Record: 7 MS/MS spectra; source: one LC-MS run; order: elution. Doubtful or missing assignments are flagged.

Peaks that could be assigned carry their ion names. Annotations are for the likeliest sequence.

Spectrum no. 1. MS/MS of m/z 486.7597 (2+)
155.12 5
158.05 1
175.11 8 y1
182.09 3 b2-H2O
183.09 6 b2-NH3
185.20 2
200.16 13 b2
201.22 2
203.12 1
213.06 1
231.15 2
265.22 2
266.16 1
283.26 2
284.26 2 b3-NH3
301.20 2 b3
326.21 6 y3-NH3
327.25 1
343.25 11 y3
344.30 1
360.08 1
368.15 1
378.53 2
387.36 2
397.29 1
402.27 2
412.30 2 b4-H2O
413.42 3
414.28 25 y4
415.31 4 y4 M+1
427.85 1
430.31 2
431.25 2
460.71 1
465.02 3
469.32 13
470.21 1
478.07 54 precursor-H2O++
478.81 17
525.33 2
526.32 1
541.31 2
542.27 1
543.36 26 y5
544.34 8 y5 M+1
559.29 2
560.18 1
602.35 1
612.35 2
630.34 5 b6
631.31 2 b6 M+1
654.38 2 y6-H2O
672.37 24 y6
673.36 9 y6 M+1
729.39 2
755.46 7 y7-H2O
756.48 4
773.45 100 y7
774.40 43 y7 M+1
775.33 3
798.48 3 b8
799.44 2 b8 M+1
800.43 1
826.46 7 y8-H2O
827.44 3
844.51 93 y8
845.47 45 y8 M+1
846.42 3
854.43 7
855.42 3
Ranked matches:
- KATEEAPAR [almost certain]

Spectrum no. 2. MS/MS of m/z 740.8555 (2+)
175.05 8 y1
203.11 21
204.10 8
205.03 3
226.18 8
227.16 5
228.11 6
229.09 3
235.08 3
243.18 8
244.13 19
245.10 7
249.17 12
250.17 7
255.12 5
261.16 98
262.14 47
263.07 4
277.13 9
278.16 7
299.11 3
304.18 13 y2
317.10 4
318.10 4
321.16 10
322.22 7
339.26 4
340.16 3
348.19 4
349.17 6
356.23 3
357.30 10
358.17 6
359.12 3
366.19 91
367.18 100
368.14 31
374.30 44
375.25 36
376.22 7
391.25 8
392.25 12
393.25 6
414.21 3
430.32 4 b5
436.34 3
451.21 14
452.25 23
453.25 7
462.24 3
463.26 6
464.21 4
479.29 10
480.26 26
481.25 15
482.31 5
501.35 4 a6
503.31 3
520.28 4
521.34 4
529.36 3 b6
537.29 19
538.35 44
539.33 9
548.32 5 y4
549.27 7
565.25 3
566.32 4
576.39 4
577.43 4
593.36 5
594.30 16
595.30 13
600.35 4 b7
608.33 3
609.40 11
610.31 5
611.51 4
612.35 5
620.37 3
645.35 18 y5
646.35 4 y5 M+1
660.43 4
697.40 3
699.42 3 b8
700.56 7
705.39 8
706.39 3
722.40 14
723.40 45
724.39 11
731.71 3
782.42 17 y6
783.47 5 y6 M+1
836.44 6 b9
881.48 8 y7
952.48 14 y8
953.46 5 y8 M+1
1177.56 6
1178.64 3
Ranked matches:
- LGDSGVAVHPEDER [about even]

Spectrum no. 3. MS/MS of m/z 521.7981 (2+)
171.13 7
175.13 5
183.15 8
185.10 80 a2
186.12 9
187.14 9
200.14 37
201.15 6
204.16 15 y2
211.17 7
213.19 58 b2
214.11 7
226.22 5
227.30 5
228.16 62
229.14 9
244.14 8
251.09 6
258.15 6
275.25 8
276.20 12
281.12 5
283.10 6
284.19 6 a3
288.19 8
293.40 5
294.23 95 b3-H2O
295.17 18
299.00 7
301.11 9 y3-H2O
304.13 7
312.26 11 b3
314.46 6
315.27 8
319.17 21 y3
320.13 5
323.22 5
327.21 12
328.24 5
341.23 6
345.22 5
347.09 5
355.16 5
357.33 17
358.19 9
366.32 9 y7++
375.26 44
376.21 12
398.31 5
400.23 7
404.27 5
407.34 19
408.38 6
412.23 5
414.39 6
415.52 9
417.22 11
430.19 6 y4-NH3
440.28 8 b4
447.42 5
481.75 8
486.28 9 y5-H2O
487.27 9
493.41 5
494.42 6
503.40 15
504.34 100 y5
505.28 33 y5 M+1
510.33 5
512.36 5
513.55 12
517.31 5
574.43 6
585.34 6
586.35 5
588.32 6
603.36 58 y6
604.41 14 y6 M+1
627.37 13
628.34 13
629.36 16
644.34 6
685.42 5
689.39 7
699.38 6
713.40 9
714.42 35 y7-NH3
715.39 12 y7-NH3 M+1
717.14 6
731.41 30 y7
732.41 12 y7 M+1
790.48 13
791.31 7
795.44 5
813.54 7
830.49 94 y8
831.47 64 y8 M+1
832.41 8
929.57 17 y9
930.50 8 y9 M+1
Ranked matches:
- IVVQVGQN[+0.9840]GK [almost certain]

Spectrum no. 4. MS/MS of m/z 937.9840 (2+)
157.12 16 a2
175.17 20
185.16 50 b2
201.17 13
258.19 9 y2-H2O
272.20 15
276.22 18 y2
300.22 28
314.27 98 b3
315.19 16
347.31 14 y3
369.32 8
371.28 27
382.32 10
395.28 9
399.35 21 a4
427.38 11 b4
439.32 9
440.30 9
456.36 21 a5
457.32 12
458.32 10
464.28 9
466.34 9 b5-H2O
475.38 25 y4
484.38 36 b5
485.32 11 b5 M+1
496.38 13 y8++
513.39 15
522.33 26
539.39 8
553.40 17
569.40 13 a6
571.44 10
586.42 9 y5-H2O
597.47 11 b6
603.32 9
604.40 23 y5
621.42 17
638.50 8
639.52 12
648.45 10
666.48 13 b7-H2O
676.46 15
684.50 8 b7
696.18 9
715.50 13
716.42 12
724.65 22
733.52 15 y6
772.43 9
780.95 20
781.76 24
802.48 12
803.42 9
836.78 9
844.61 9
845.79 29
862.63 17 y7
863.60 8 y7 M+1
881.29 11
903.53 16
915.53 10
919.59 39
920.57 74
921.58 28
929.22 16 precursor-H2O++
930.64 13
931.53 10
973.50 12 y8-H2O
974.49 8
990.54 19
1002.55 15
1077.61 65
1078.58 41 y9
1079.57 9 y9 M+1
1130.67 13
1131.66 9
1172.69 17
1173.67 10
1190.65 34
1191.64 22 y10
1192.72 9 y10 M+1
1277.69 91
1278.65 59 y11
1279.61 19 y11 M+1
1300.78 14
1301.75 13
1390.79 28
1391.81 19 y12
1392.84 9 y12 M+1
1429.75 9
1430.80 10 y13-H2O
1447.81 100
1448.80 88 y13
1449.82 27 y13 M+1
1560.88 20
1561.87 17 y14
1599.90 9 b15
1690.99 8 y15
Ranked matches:
- LAEIGLSLSQ[+0.9840]EEEKAKE [about even]
- LAEIGLSLSQEEEKAKE isolated at M+1 [less likely]

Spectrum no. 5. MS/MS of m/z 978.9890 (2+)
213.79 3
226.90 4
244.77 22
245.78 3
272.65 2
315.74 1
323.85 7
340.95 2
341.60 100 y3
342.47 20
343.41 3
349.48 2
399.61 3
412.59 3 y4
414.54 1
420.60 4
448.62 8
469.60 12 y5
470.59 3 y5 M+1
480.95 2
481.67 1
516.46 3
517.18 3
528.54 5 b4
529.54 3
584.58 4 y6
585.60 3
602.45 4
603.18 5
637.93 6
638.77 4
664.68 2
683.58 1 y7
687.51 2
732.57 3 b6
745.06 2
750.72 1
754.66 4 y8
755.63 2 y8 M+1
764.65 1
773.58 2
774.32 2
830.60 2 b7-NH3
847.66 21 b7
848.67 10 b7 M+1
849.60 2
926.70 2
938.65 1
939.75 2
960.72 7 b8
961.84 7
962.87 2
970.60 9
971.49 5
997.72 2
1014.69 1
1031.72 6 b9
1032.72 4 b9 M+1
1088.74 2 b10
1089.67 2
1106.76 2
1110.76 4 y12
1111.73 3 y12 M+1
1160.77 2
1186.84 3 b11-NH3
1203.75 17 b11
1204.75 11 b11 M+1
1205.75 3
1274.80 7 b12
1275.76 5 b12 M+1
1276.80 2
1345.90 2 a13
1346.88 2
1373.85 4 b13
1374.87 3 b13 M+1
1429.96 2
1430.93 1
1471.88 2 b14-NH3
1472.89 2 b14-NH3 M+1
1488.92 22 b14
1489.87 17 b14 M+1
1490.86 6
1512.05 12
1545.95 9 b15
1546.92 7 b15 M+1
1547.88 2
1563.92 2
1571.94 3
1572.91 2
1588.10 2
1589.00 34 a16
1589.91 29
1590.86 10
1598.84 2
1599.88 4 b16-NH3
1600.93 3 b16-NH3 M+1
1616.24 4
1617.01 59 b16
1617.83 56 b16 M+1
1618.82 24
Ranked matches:
- RLEEGFDIAGN[+0.9840]AVDGAPPK [almost certain]

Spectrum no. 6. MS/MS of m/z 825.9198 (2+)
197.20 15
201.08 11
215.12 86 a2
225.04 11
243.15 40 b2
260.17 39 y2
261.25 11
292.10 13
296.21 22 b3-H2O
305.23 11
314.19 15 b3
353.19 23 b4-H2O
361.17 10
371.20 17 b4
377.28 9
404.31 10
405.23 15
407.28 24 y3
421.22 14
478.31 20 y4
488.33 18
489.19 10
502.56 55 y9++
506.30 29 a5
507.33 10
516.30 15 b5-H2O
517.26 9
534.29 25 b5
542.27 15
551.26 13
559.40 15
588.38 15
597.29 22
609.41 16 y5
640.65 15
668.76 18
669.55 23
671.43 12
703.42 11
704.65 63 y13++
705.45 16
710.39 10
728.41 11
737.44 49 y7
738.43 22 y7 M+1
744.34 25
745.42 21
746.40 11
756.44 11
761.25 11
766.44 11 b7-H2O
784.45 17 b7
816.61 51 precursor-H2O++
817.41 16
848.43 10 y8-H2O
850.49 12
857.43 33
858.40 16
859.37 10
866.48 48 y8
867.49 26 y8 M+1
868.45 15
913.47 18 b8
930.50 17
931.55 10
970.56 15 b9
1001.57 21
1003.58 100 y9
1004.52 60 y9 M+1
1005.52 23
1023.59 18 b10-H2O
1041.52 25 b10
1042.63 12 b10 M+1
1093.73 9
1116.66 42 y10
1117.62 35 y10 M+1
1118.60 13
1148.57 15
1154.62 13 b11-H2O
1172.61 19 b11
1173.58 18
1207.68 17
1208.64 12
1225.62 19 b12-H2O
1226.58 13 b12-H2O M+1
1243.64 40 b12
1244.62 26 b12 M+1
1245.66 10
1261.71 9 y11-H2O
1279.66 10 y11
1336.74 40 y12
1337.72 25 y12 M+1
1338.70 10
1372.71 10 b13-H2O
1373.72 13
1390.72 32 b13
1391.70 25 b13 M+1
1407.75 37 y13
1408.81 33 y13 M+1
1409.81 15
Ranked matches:
- EIAGYIHEGAMAFLK isolated at M+1 [almost certain]

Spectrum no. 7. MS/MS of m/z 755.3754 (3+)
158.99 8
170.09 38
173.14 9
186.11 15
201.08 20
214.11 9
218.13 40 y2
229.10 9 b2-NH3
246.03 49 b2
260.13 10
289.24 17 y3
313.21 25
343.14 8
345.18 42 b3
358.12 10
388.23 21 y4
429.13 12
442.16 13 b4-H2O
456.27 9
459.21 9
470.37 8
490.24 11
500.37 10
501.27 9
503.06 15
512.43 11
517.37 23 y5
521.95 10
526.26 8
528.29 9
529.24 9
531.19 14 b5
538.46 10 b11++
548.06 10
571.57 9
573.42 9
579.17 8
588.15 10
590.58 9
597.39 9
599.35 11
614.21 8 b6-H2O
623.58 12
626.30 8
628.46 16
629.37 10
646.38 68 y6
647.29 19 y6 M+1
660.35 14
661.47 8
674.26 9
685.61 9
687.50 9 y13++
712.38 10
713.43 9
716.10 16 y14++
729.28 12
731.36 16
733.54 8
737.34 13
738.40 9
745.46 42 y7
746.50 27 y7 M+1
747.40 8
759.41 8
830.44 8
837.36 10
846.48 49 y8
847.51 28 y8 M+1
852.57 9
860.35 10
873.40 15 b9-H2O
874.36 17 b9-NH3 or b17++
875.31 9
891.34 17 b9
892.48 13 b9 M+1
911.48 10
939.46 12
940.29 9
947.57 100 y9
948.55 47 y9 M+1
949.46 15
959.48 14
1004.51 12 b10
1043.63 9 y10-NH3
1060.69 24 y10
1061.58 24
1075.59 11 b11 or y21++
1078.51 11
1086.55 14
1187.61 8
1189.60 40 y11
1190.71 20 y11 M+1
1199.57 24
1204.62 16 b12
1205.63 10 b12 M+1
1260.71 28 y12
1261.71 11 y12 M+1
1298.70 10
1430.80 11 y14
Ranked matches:
- NMVN[+0.9840]ATMAGLAELTTVEEVAAK [more likely than not]

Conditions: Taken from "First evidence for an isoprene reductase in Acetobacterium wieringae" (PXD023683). Recorded for this sample: organism: enrichment culture (Acetobacterium wieringae and Comamonas sp.); material: cells; medium: H2/bicarbonate minimal medium; treatment: no isoprene; time: 10 days. enzyme=trypsin. The spectra come from Orbitrap Fusion Lumos, and fragmentation was by HCD. Fragment m/z values are accurate only to about 0.5.